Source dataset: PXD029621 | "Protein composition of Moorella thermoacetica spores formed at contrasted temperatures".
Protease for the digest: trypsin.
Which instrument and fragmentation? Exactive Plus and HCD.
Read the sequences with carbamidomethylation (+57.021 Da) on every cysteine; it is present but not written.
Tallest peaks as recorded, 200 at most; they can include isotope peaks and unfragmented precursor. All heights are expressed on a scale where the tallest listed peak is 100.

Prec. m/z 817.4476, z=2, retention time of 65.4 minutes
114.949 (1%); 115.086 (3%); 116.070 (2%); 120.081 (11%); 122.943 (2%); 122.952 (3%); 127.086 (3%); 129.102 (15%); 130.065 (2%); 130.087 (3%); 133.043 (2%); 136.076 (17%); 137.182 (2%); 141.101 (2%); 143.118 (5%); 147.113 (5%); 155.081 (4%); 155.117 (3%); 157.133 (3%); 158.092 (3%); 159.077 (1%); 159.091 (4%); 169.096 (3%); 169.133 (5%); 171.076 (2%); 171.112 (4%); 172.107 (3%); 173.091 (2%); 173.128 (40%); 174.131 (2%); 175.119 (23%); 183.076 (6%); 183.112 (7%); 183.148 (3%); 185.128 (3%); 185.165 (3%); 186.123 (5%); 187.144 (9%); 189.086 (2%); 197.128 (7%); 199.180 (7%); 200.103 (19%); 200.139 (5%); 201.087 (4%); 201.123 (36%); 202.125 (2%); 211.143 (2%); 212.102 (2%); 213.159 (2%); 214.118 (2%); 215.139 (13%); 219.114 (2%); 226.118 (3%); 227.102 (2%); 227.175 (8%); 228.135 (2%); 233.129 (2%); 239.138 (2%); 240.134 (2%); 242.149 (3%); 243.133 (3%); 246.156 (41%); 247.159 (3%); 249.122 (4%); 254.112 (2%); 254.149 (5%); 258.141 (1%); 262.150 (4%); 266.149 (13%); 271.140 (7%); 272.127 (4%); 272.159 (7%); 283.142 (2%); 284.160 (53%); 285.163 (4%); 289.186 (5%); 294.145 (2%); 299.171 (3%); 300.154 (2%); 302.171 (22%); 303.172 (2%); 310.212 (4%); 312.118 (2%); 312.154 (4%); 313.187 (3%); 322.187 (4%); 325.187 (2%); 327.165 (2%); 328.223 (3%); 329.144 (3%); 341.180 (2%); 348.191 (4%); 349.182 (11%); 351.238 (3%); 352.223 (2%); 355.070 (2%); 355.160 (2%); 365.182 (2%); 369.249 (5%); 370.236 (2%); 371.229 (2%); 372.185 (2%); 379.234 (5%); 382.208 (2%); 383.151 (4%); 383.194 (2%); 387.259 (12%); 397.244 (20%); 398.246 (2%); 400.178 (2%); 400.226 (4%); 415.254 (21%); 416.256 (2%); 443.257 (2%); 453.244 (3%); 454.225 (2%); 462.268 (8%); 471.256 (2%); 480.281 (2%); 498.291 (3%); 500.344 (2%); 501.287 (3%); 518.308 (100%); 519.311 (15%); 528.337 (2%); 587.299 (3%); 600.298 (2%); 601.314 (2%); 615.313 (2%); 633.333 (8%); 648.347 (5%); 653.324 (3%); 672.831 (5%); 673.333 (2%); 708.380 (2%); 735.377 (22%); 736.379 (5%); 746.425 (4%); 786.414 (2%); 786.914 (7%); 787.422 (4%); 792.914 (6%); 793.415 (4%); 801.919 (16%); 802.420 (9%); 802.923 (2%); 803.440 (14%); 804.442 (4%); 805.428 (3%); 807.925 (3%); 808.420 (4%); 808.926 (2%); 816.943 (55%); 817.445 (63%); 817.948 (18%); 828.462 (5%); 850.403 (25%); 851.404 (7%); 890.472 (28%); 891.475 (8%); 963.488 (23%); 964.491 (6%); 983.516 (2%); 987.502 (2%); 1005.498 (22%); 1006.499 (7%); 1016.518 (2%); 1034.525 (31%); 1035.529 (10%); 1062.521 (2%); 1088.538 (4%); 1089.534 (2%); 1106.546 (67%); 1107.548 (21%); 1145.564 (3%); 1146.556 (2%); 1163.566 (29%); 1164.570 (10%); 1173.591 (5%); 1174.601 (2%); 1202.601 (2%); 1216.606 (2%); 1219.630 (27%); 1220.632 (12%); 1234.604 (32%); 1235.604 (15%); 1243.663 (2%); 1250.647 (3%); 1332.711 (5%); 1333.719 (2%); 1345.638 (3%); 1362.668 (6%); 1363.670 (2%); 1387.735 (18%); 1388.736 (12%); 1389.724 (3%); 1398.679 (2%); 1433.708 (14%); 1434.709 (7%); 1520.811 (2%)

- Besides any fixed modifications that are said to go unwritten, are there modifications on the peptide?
  No, none to report.

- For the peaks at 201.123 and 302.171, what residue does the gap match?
  The residue mass of threonine (T) is 101.048, which matches the gap of 101.048.

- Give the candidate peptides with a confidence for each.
  1. ISTLITDSGIDPVFR 90%

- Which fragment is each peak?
  120.081 imm(F), 143.118 internal GI-CO, 158.092 y1-NH3+, 169.133 internal PV-CO, 171.076 internal ST-H2O, 171.112 internal GI, 173.128 a2+, 174.131 a2+ iso1, 175.119 y1+, 183.112 b2-H2O+, 187.144 internal TL-CO, 189.086 internal ST, 197.128 internal PV, 199.180 internal LI-CO, 201.123 b2+, 202.125 b2+ iso1, 215.139 internal TL, 227.175 internal LI, 284.160 b3-H2O+, 285.163 b3-H2O+ iso1, 302.171 b3+, 303.172 b3+ iso1, 310.212 internal TLI-H2O, 312.154 internal DPV, 322.187 y2+, 328.223 internal TLI, 383.194 internal GIDP, 387.259 a4+, 397.244 b4-H2O+, 398.246 b4-H2O+ iso1, 415.254 b4+, 416.256 b4+ iso1, 500.344 a5+, 518.308 y4+, 519.311 y4+ iso1, 528.337 b5+, 601.314 y11-H2O++, 633.333 y5+, 708.380 y13-H2O++, 746.425 y6+, 786.414 y7-NH3+, 803.440 y7+, 804.442 y7+ iso1, 817.445 precursor++, 817.948 precursor++ iso1, 890.472 y8+, 891.475 y8+ iso1, 1005.498 y9+, 1006.499 y9+ iso1, 1088.538 y10-H2O+, 1089.534 y10-H2O+ iso1, 1106.546 y10+, 1107.548 y10+ iso1, 1202.601 y11-NH3+, 1219.630 y11+, 1220.632 y11+ iso1, 1332.711 y12+, 1333.719 y12+ iso1

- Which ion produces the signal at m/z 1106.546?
  What appears at m/z 1106.546 is y10+, namely the last 10 residues (TDSGIDPVFR), charge 1+.

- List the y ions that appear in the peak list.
  y1, y2, y4, y5, y6, y7, y8, y9, y10, y11 and y12.